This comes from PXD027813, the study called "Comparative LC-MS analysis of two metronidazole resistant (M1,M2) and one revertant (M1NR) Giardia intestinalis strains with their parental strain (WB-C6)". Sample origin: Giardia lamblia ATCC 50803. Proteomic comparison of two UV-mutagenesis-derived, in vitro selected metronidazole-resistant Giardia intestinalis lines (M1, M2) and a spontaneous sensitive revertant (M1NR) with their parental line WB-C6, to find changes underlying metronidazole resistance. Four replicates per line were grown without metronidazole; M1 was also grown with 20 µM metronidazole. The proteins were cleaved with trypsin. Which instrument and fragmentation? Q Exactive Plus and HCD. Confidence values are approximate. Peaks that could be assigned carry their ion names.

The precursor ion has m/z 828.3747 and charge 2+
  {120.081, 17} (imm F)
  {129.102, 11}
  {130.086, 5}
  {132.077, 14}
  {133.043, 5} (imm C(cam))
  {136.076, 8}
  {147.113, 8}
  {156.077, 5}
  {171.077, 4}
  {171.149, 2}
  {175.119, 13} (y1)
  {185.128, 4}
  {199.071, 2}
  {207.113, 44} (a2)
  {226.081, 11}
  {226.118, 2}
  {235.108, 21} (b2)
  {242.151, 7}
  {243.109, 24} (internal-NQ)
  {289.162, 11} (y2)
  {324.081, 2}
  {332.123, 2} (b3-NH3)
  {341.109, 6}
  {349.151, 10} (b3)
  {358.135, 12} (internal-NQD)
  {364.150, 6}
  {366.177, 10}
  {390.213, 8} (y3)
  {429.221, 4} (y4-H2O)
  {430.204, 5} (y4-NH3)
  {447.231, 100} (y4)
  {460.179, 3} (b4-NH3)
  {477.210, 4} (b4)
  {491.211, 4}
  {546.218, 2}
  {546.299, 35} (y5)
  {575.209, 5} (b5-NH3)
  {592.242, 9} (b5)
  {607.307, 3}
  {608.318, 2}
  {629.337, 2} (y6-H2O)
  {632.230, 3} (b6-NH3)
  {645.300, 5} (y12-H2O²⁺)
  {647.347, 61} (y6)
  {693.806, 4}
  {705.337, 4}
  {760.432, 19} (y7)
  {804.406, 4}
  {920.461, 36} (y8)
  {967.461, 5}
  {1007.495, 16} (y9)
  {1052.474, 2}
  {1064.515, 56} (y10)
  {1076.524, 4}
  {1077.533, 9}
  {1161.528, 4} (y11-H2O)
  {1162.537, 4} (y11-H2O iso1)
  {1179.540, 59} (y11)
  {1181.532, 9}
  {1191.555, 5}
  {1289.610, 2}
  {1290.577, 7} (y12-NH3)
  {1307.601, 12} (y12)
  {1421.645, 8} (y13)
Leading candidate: SFNQDGSC[Carbamidomethyl]ITVGTNR (prob. 0.99)
Formula: C66H106N22O26S; Intensity explained: 79%; Protein match: WD40 repeat protein (GL50803_0010822, A8B6Z3); Protein positions: 14-28; Neutral mass: 1654.735 Da; Specificity: one end was not made by the enzyme; Residues whose order the peaks leave open: S1-F2